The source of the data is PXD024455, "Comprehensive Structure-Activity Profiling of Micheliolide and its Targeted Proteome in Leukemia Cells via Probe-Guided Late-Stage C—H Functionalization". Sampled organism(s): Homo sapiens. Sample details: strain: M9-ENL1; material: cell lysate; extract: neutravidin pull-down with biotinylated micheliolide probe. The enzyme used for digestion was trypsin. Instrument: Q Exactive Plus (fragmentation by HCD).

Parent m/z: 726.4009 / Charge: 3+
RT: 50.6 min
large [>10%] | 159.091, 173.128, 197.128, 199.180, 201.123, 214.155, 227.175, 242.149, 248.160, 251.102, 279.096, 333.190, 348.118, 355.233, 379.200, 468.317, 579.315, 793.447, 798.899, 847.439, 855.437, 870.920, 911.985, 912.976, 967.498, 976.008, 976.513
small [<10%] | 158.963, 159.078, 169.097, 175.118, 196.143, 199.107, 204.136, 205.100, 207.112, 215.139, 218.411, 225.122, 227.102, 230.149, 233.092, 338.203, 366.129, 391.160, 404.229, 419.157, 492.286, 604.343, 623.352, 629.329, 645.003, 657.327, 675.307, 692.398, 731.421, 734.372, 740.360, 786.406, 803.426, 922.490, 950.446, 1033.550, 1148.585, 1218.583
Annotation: LS-CO internal = 173.128, TL-H2O internal = 197.128, PE-CO internal = 199.107, a2 = 199.180, LS internal = 201.123, LQ-CO internal = 214.155, TL internal = 215.139, PE internal = 227.102, b2 = 227.175, y2-H2O = 230.149, LQ internal = 242.149, y2 = 248.160, b3-NH3 = 338.203, b3 = 355.233, y3 = 379.200, b4 = 468.317, y4 = 492.286, y5 = 579.315, y6 = 692.398, y12++ = 734.372, y7 = 793.447, y13++ = 798.899, y14++ = 855.437, y15++ = 911.985, y8 = 922.490, y16-NH3++ = 967.498, y16++ = 976.008, y16++ isotope = 976.513, y10 = 1148.585
Top hit: LLQIIERYPEETLSLMTK (99%)
Chemical formula: C98H165N23O30S; Calculated mass: 2176.1813 Da; Precursor mass error: -0.2 ppm; Backbone bonds with an ion: 13 of 17; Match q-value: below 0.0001; From protein: DNA-dependent protein kinase catalytic subunit (PRKDC, P78527)